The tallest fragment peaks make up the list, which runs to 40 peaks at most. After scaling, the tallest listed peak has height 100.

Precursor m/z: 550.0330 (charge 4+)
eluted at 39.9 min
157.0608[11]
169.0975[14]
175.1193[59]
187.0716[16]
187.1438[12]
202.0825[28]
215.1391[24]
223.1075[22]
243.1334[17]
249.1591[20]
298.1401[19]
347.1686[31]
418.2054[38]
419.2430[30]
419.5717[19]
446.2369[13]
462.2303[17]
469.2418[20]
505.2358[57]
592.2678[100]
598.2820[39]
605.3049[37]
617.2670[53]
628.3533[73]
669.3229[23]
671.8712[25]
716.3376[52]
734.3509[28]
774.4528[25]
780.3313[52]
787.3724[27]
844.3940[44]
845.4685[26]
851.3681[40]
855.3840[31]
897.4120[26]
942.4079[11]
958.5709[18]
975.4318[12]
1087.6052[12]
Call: KGGPEEAGESPAELAALKESAR - very high
Modified residues: none | Calculated mass: 2196.1022 Da | Precursor mass error: +0.3 ppm | Backbone bonds with an ion: 10 of 21 | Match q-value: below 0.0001 | Protein match: RE1-silencing transcription factor (Rest, Q8VIG1) | Precursor neutral mass: 2196.103 Da | Residues whose order the peaks leave open: K1-E5, G8-E9, P11-A12, L14-A15, A16-K18, E19-A21
Interpreted peaks:
y12^2+ 628.3533
y1 175.1193
b6 598.2820
b9 855.3840
y12^3+ 419.2430
y7 774.4528
y13^2+ 671.8712
b7 669.3229
y4-NH3^2+ 223.1075
b5 469.2418
PAE internal 298.1401
y9 958.5709
y4 462.2303
b2-NH3 169.0975
y10 1087.6052
b10 942.4079

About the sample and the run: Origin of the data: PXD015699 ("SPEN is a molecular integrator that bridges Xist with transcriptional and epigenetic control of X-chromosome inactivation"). The specimen is from Mus musculus. The proteins underwent trypsin digestion. Tandem mass spectra were obtained on Q Exactive HF-X by means of HCD fragmentation.